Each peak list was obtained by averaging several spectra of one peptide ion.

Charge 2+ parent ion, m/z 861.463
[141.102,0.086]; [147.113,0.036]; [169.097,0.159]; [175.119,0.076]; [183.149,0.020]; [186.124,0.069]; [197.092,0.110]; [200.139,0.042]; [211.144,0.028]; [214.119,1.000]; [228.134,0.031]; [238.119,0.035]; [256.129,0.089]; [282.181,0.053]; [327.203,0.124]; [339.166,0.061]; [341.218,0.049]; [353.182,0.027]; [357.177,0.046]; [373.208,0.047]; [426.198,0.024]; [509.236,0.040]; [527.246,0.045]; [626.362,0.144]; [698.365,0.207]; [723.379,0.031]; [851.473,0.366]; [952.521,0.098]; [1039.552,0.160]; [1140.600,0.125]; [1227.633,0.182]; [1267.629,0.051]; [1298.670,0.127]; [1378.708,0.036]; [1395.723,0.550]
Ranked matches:
#1 VNLPASTSTPQPRPEK | 0.99
Modifications: none; Chemical formula: C74H124N22O25; Calculated mass: 1720.9108 Da; Matched intensity: 91%; Source protein: Biopolymer transport protein ExbD (exbD, P0ABV2)
Peak identities: [(147.11, "y(1)+"), (373.21, "y(3)+"), (626.36, "y(5)+"), (851.47, "y(7)+"), (952.52, "y(8)+"), (1039.55, "y(9)+"), (1140.60, "y(10)+"), (1227.63, "y(11)+"), (1298.67, "y(12)+"), (1395.72, "y(13)+"), (698.37, "y(13)++"), (214.12, "b(2)+"), (327.20, "b(3)+"), (1378.71, "y(13)-NH3+"), (197.09, "b(2)-NH3+"), (186.12, "a(2)+"), (141.10, "int(PA-CO)"), (169.10, "int(PA)"), (183.15, "int(LP-CO)"), (200.14, "int(NL-CO)"), (211.14, "int(LP)"), (228.13, "int(NL)"), (238.12, "int(PAS-H2O)"), (256.13, "int(PAS)"), (282.18, "int(LPA)"), (357.18, "int(PAST)")]

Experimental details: Biological source: Escherichia coli. Acquired with HCD fragmentation.